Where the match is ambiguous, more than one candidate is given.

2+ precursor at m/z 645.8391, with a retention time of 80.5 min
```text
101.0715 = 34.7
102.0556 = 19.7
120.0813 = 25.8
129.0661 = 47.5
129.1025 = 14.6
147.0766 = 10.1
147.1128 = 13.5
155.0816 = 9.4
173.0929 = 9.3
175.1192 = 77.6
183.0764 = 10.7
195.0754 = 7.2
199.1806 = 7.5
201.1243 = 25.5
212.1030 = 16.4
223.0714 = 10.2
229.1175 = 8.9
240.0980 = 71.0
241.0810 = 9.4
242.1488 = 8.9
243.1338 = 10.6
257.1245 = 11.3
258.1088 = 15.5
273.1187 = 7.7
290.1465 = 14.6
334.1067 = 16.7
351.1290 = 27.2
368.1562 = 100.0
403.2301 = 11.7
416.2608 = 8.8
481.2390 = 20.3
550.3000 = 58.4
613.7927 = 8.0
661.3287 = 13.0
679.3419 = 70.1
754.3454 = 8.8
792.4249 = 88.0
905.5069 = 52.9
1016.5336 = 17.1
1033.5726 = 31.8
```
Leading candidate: EQQLLEFLDR (confidence 0.99)
Calculated mass: 1289.6616 Da
Matched intensity: 78%
Backbone bonds with an ion: 8 of 9
Taxon: Homo sapiens
Precursor neutral mass: 1289.664 Da
Explained peaks: 101.0715 Q immonium, 102.0556 a_1+, 120.0813 F immonium, 175.1192 y_1+, 201.1243 LD-CO internal, 229.1175 LD internal, 240.0980 b_2-H2O+, 241.0810 b_2-NH3+, 242.1488 QL internal, 243.1338 LE internal, 257.1245 QQ internal, 258.1088 b_2+, 273.1187 y_2-NH3+, 290.1465 y_2+, 368.1562 b_3-H2O+, 403.2301 y_3+, 481.2390 b_4-H2O+, 550.3000 y_4+, 661.3287 y_5-H2O+, 679.3419 y_5+, 792.4249 y_6+, 905.5069 y_7+, 1016.5336 y_8-NH3+, 1033.5726 y_8+

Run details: Sample origin: Homo sapiens. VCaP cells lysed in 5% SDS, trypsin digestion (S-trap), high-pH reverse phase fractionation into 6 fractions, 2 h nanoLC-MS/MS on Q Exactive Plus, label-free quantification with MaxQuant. Proteolytic enzyme: trypsin. Spectra were acquired by HCD fragmentation; the instrument was Q Exactive Plus.